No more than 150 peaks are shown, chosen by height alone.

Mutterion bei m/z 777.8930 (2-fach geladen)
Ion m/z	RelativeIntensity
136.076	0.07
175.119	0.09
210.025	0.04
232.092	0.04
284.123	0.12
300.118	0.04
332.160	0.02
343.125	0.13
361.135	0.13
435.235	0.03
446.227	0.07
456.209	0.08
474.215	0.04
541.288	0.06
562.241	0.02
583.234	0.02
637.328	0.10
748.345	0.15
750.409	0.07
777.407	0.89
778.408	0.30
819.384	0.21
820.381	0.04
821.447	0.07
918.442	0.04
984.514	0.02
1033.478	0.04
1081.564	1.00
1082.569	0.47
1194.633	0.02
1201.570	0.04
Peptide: SGSQ(deam)LPYAITTPYR
Chance of being right: 99%
Formula: C70H107N17O23 | Share of listed intensity explained: 56% | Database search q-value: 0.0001 | Protein: Pyruvate dehydrogenase E1 component (aceE, Q88QZ5) | Observed mass: 1553.771 Da | Order not shown by the fragments: S1-S3, P12-Y13
Peak annotations: 175.119 y1, 435.235 y3, 637.328 y5, 750.409 y6, 821.447 y7, 984.514 y8, 1081.564 y9, 541.288 y9 2+, 1194.633 y10, 232.092 b3, 361.135 b4, 474.215 b5, 918.442 b9, 343.125 b4-H2O, 456.209 b5-H2O, 332.160 internal-PYA, 136.076 immonium Y, 1082.569 y9 isotope

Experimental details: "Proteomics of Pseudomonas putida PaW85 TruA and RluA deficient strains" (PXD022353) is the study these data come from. organism=Pseudomonas putida KT2440. Sample conditions: strain: PaW85 (KT2440 isogenic); material: whole cells; genotype: truA deletion; medium: M9 glucose + casamino acids; time: mid-log phase. Digestion was done with trypsin. Run on LTQ Orbitrap XL.